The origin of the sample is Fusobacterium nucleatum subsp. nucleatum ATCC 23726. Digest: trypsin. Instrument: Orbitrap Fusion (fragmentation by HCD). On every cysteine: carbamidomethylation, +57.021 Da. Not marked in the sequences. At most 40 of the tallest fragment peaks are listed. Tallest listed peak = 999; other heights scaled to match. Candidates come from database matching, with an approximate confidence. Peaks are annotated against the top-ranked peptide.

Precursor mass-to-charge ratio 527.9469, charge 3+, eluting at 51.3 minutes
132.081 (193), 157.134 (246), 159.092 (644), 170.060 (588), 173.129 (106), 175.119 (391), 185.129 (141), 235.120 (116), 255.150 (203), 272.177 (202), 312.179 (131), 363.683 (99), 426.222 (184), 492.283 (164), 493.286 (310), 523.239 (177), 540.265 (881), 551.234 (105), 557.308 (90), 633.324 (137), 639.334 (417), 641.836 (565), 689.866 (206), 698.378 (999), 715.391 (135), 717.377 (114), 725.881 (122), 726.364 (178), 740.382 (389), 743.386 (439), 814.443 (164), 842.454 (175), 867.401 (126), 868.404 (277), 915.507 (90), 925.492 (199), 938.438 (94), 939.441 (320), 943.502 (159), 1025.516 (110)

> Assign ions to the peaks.
175.12 y1
312.18 y2
426.22 y3
540.27 y4
639.33 y5
740.38 y6
1025.52 y9
641.84 y11++
698.38 y12++
743.39 b6
842.45 b7
943.50 b8
523.24 y4-NH3
633.32 y11-NH3++
689.87 y12-NH3++
726.36 b6-NH3
363.68 b6-NH3++
925.49 b8-H2O
272.18 a2
715.39 a6
915.51 a8
159.09 immonium W

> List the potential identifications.
WLTRGEVTVNNHR [0.99]

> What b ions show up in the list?
b6, b7 and b8.

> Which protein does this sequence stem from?
Outer membrane autotransporter barrel domain protein (HMPREF0397_1639, D5REK4), residues 3269 to 3281.

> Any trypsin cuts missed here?
Uncut after R4; total 1.